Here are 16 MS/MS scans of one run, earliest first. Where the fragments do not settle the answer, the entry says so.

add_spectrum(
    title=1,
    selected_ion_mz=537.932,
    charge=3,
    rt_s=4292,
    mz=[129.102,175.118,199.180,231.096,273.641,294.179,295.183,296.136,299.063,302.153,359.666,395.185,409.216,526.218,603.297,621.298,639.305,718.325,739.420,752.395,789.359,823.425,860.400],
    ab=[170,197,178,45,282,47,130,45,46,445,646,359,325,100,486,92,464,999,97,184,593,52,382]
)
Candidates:
* GTHTELLAAN[Deamidated]GHYAR: almost certain
Mods: deamidation on N10; Intensity explained: 90%; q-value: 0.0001; Precursor neutral mass: 1610.774 Da
Matched peaks:
- 175.118: y1
- 231.096: int TE
- 273.641: y4++
- 296.136: b3
- 302.153: y5++
- 359.666: y6++
- 395.185: y7++
- 409.216: y3
- 526.218: b5
- 603.297: y5
- 621.298: b6-H2O
- 639.305: b6
- 718.325: y6
- 752.395: b7
- 789.359: y7
- 823.425: b8
- 860.400: y8

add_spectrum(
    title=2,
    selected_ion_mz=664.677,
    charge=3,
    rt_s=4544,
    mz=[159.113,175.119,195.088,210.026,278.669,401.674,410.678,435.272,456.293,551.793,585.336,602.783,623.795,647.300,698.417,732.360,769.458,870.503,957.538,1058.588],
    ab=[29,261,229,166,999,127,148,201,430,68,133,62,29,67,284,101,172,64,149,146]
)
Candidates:
* GHTYHHSLTSTALEPIAR via the M+1 peak: almost certain
Mods: none; Intensity explained: 59%; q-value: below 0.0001; Precursor neutral mass: 1991.009 Da (M+1 peak)
Matched peaks:
- 175.119: y1
- 195.088: b2
- 401.674: b7-H2O++
- 410.678: b7++
- 456.293: y4
- 585.336: y5
- 602.783: b11-H2O++
- 647.300: b12++
- 698.417: y6
- 769.458: y7
- 870.503: y8
- 957.538: y9
- 1058.588: y10

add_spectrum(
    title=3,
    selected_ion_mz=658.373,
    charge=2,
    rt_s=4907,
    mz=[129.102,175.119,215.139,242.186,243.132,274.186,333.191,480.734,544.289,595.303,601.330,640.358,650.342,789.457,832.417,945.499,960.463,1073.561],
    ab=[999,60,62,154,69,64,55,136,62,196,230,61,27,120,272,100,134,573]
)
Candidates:
* LKGALGDSVAEVR via the M+1 peak: almost certain
Mods: none; Intensity explained: 43%; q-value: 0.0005; Precursor neutral mass: 1314.731 Da (M+1 peak)
Matched peaks:
- 175.119: y1
- 242.186: b2
- 274.186: y2
- 601.330: y12++
- 832.417: y8
- 945.499: y9
- 1073.561: y11

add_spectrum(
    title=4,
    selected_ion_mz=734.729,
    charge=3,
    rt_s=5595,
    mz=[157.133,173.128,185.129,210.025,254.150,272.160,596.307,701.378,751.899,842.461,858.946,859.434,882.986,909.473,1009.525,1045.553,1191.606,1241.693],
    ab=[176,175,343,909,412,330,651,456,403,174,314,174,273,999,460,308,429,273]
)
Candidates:
* IASITDVTPIPHN[Deamidated]GC[Carbamidomethyl]RPPKK: highly likely
Mods: deamidation on N13 and carbamidomethylation on C15; Intensity explained: 71%; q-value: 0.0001; Precursor neutral mass: 2201.165 Da
Matched peaks:
- 157.133: a2
- 185.129: b2
- 254.150: b3-H2O
- 272.160: b3
- 596.307: y10++
- 701.378: y12++
- 751.899: y13++
- 842.461: y7
- 858.946: y15++
- 909.473: y16++
- 1009.525: y18++
- 1191.606: y10

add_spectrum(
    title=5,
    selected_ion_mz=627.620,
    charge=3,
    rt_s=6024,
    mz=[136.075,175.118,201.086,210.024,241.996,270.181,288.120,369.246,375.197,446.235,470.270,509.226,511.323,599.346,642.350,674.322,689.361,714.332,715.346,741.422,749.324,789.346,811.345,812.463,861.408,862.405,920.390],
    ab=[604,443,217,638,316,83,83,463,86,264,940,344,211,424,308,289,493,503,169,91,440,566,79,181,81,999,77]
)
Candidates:
* YVEHGYLPMDNNAAER via the M+2 peak: almost certain
Mods: none; Intensity explained: 46%; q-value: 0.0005; Precursor neutral mass: 1879.838 Da (M+2 peak)
Matched peaks:
- 136.075: immonium Y
- 175.118: y1
- 201.086: int AE
- 375.197: y3
- 446.235: y4
- 509.226: y9++
- 674.322: y6
- 749.324: b6
- 789.346: y7
- 862.405: b7
- 920.390: y8

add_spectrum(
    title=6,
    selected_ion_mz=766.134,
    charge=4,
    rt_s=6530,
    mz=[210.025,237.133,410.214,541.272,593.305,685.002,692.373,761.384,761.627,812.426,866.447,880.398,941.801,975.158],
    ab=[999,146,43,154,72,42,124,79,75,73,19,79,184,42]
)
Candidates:
* HVEVQVLSDGQGNAIHLGDRDC[Carbamidomethyl]SLQRR via the M+2 peak: about even
* HVEVQVLSDGQGN[Deamidated]AIHLGDRDC[Carbamidomethyl]SLQRR via the M+1 peak: less likely
Precursor neutral mass: 3060.507 Da (M+2 peak)
Matched peaks (first sequence):
- 237.133: b2
- 410.214: y6++
- 593.305: b5
- 685.002: y18+++
- 692.373: b6
- 761.384: precursor-NH3++++
- 941.801: y25+++

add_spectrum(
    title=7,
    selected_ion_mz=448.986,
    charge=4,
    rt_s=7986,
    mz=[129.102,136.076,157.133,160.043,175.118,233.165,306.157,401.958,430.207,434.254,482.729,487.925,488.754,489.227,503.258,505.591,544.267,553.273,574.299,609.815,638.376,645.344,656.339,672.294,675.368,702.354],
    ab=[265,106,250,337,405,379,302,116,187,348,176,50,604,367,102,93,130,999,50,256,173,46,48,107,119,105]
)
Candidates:
* LFQNALEGVRDDMRK via the M+1 peak: highly likely
Mods: none; Intensity explained: 53%; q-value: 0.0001; Precursor neutral mass: 1791.915 Da (M+1 peak)
Matched peaks:
- 129.102: y1-H2O
- 233.165: a2
- 434.254: y3
- 488.754: y8++
- 503.258: b4
- 544.267: y9-H2O++
- 553.273: y9++
- 574.299: b5
- 609.815: y10++
- 702.354: y12++

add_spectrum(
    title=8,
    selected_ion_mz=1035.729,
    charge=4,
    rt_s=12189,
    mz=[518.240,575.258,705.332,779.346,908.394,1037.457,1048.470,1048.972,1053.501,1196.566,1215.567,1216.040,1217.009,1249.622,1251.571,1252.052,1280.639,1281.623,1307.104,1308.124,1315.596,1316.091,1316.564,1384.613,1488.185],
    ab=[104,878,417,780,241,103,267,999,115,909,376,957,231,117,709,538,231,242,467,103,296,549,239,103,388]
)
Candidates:
* AGNNPLFHAMVEAGVQAGYPRTEDLN[Deamidated]GYQQEGFGPMDR via the M+2 peak: highly likely
Mods: deamidation on N26; Intensity explained: 64%; Precursor neutral mass: 4138.887 Da (M+2 peak)
Matched peaks:
- 518.240: y4
- 575.258: y5
- 705.332: b14++
- 779.346: y7
- 908.394: y8
- 1048.470: y18-H2O++
- 1048.972: y18-NH3++
- 1053.501: b10
- 1216.040: y21++
- 1251.571: y22++
- 1281.623: b12
- 1315.596: y23++
- 1316.091: y23++ M+1
- 1384.613: y12

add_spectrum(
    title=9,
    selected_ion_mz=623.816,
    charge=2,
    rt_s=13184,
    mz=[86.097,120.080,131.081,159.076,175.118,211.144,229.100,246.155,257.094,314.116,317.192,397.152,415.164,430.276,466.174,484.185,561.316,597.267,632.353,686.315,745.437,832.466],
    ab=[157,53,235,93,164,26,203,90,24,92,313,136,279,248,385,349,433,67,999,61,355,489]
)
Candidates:
* C[Pyro-carbamidomethyl]IGTSLAMIAAR: more likely than not
Precursor neutral mass: 1245.617 Da
Matched peaks:
- 86.097: immonium L/I
- 131.081: int GT-CO
- 159.076: int GT
- 175.118: y1
- 229.100: a2
- 246.155: y2
- 257.094: b2
- 314.116: b3
- 317.192: y3
- 397.152: b4-H2O
- 415.164: b4
- 430.276: y4
- 484.185: b5-H2O
- 561.316: y5
- 597.267: b6-H2O
- 632.353: y6
- 686.315: b7
- 745.437: y7
- 832.466: y8

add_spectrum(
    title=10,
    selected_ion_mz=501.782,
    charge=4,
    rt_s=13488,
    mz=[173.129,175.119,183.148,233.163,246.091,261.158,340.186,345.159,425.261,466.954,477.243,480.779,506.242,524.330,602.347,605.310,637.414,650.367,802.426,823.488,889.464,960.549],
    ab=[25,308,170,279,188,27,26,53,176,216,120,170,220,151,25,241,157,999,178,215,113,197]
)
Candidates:
* FIMNVVPLEHWIVLHR via the M+1 peak: almost certain
Mods: none; Intensity explained: 83%; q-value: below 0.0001; Precursor neutral mass: 2003.099 Da (M+1 peak)
Matched peaks:
- 175.119: y1
- 233.163: a2
- 246.091: int MN
- 261.158: b2
- 340.186: int PLE
- 345.159: int MNV
- 425.261: y3
- 477.243: int PLEH
- 480.779: y7++
- 506.242: b4
- 524.330: y4
- 605.310: b5
- 637.414: y5
- 650.367: y10++
- 823.488: y6
- 960.549: y7

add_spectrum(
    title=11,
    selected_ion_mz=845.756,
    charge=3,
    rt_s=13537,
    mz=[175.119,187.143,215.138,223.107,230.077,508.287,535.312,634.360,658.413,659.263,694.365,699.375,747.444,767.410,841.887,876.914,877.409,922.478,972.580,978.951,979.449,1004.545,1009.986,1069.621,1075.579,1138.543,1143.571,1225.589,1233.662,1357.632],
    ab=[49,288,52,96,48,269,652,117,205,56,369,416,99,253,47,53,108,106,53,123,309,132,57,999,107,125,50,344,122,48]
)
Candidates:
* TLYKFNPLAQMSSEEVWGYIR via the M+3 peak: more likely than not
* TLYKFNPLAQ[Deamidated]MSSEEVWGYIR via the M+2 peak: less likely
Precursor neutral mass: 2534.246 Da (M+3 peak)
Matched peaks (first sequence):
- 175.119: y1
- 187.143: a2
- 215.138: b2
- 508.287: y4
- 694.365: y5
- 767.410: b6
- 922.478: y7
- 1138.543: y9
- 1225.589: y10

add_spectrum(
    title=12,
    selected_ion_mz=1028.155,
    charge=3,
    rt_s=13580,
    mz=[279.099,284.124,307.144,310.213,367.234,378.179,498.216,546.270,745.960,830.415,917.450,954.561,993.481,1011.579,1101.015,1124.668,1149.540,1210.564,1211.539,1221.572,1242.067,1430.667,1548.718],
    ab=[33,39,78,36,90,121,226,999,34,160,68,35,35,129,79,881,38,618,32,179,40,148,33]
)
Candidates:
* LDYTAYDTAYDIGAITLNNYGQVPAAC[Carbamidomethyl]K via the M+1 peak: about even
Precursor neutral mass: 3081.443 Da (M+1 peak)
Matched peaks:
- 307.144: y2
- 378.179: y3
- 546.270: y5
- 830.415: y8
- 993.481: y9
- 1221.572: y11

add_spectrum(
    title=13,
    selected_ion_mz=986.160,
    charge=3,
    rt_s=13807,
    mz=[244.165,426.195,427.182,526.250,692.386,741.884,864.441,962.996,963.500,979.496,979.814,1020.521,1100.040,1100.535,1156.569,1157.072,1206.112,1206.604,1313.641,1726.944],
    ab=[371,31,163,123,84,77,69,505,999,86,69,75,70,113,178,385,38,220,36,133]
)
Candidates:
* QSLDVVLC[Carbamidomethyl]N[Deamidated]PPFHQQQVVGDFLAWR via the M+2 peak: highly likely
Mods: carbamidomethylation on C8 and deamidation on N9; Intensity explained: 77%; Precursor neutral mass: 2955.458 Da (M+2 peak)
Matched peaks:
- 426.195: b4-H2O
- 427.182: b4-NH3
- 526.250: b5-NH3
- 692.386: y5
- 864.441: y7
- 962.996: y16++
- 963.500: y8
- 979.496: precursor-H2O+++
- 979.814: precursor-NH3+++
- 1020.521: y17++
- 1100.535: y18++
- 1157.072: y19++
- 1206.604: y20++
- 1313.641: y22++

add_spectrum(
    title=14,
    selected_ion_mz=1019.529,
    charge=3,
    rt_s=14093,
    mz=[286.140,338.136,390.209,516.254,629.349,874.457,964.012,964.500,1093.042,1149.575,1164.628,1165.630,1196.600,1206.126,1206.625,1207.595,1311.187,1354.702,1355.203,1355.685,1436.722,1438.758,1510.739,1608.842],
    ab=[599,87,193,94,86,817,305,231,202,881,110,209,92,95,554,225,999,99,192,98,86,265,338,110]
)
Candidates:
* ALYSPLLNEQGGVIDDLIVYRTETGYR via the M+1 peak: about even
Precursor neutral mass: 3055.565 Da (M+1 peak)
Matched peaks:
- 964.012: y17++
- 1149.575: y20++
- 1165.630: b21++
- 1206.126: y21++
- 1206.625: y21++ M+1
- 1311.187: y23++
- 1354.702: y24++
- 1355.203: y24++ M+1
- 1438.758: b14-NH3

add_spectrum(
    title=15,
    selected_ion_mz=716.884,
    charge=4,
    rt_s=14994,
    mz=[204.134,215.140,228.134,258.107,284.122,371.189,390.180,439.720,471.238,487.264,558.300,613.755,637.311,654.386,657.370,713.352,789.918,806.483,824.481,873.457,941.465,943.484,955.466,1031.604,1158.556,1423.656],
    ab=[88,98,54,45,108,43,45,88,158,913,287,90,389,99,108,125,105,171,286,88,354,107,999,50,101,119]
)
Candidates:
* AGELLLGLGIPLEQHFGPM[Oxidation]SEVAPGWK via the M+2 peak: highly likely
Mods: oxidation on M19; Intensity explained: 41%; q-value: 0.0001; Precursor neutral mass: 2863.507 Da (M+2 peak)
Matched peaks:
- 228.134: int GLG
- 258.107: b3
- 371.189: b4
- 487.264: y4
- 558.300: y5
- 654.386: b7
- 657.370: y6
- 806.483: b9-H2O
- 824.481: b9
- 873.457: y8

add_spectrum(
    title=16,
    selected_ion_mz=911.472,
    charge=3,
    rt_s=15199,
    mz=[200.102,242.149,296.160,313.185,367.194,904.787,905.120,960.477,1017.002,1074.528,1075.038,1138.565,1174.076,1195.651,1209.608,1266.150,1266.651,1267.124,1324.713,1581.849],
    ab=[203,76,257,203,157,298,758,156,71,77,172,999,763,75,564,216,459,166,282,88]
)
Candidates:
* QALAAGADIIMLDELSLDEMREAVR via the M+2 peak: more likely than not
* QALAAGADIVMLDELTLDEMREAVR via the M+2 peak: less likely
Precursor neutral mass: 2731.394 Da (M+2 peak)
Matched peaks (first sequence):
- 200.102: b2
- 296.160: b3-NH3
- 313.185: b3
- 367.194: b4-NH3
- 904.787: precursor-H2O+++
- 905.120: precursor-NH3+++
- 960.477: y16++
- 1074.528: y18++
- 1075.038: y18++ M+1
- 1138.565: y20++
- 1174.076: y21++
- 1209.608: y22++
- 1266.150: y23++
- 1266.651: b13-NH3

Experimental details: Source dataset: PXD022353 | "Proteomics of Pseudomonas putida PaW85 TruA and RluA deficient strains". In terms of species, the sample is from Pseudomonas putida KT2440. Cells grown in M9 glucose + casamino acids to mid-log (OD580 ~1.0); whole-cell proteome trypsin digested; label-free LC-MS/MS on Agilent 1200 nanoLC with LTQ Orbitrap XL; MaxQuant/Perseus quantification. Experimental condition: strain: PaW85 (KT2440 isogenic); material: whole cells; genotype: wild type; medium: M9 glucose + casamino acids; time: mid-log phase. Peptides were produced with trypsin as the protease. Recorded on LTQ Orbitrap XL.